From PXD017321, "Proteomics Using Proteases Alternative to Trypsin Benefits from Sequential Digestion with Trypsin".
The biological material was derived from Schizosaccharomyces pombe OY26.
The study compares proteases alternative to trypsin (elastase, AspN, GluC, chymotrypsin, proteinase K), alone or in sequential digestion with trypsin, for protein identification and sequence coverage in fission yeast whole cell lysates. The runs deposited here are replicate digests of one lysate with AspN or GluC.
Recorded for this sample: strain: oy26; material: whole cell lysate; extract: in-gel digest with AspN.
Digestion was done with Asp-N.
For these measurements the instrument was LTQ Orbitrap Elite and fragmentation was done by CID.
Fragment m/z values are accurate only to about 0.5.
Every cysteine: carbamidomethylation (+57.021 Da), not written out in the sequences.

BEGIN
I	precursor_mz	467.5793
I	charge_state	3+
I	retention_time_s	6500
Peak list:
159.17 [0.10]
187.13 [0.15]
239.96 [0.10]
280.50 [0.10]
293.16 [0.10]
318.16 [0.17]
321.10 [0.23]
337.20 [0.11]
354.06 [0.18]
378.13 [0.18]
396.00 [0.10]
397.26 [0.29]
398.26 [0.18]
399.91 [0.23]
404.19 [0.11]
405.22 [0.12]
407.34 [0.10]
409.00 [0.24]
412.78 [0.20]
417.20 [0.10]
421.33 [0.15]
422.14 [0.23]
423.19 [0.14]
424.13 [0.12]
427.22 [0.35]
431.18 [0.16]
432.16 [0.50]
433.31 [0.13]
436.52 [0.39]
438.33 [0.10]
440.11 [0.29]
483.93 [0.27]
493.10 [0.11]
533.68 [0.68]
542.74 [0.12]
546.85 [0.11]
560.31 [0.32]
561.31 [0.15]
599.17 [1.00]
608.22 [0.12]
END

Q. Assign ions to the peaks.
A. y8++ (436.52); y5+ (560.31); y4+ (397.26); b3+ (318.16); y5+ iso1 (561.31); b2+ (187.13); b8++ (421.33); y6++ (337.20); y9++ (493.10); a2+ (159.17); b4+ (417.20)

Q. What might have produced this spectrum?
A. DAMVIPTLYGALH (high)

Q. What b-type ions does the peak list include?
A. b2, b3, b4 and b8.

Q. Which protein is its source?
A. C-22 sterol desaturase ERG5 (erg5, O13820), residues 410 to 422.